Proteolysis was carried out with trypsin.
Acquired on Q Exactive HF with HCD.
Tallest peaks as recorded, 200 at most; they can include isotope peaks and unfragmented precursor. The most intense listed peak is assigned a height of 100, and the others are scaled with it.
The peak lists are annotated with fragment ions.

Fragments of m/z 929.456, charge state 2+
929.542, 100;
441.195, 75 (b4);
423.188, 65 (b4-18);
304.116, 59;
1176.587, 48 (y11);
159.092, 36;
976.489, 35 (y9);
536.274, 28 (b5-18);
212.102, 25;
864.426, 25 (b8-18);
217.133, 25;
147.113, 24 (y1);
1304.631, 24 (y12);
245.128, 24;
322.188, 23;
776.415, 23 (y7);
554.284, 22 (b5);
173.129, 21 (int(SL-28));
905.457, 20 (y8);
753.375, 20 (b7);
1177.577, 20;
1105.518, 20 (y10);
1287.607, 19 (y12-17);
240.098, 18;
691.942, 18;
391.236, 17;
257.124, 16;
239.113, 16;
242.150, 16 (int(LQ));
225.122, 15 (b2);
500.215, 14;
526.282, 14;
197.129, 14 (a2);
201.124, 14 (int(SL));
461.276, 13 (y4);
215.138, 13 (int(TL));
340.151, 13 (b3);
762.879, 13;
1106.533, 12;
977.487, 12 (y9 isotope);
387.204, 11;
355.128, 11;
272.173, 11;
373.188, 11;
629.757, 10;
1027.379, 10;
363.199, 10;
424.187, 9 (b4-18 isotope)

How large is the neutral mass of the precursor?
It comes to 1856.897 Da, via (m/z − 1.00728) × 2.

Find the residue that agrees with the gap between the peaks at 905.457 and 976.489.
Peak-to-peak difference 71.032; matches alanine (A), residue mass 71.037.

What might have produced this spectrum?
1. [-17.0265]-QLDTLQAEAESLDNTVK 99%

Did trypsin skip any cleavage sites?
None.

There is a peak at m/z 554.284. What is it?
The annotation at m/z 554.284 is b5, which stands for the first 5 residues (QLDTL), charge 1+.

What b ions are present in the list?
b2, b3, b4, b5 and b7.